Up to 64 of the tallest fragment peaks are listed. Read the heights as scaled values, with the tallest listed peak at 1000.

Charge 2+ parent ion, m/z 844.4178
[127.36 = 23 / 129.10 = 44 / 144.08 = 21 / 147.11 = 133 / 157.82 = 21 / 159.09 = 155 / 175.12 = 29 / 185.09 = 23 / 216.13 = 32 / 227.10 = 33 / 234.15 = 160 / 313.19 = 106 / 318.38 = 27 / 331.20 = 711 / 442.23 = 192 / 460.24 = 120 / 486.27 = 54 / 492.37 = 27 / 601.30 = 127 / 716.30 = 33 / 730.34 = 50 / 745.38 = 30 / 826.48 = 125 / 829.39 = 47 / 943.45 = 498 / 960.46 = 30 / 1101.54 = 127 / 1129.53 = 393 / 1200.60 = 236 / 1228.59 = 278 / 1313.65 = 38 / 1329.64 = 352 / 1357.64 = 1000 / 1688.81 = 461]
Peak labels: {"147.11": "y1+ +K", "234.15": "y2+ +S", "331.20": "y3+ +P", "460.24": "y4+ +E", "745.38": "y6+ +WV", "486.27": "b4+", "601.30": "b5+ +D", "730.34": "b6+ +E", "943.45": "b8+ +VN", "1129.53": "b9+ +W", "1228.59": "b10+ +V", "1357.64": "b11+ +E", "129.10": "y1-H2O+", "216.13": "y2-H2O+", "313.19": "y3-H2O+", "442.23": "y4-H2O+", "1101.54": "a9+", "1200.60": "a10+", "1329.64": "a11+", "185.09": "internal-PS", "227.10": "internal-EP", "159.09": "W immonium"}
Rank 1: LRTDDEVNWVEPSK (prob. 99%)
Modifications: none | Calculated mass: 1686.8213 Da | Observed mass: 1686.821 Da | Order not shown by the fragments: L1-D4, V7-N8

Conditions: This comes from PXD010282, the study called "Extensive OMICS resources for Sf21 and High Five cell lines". Organisms in this study: Spodoptera frugiperda and Trichoplusia ni. The sample: strain: High Five; material: cells; extract: tryptic peptides, high pH reversed-phase prefractionated; method: MaxQuant Andromeda peak list, HCD FTMS. The sample was digested using trypsin. Charge deconvolution was applied to those fragments whose charge was readable.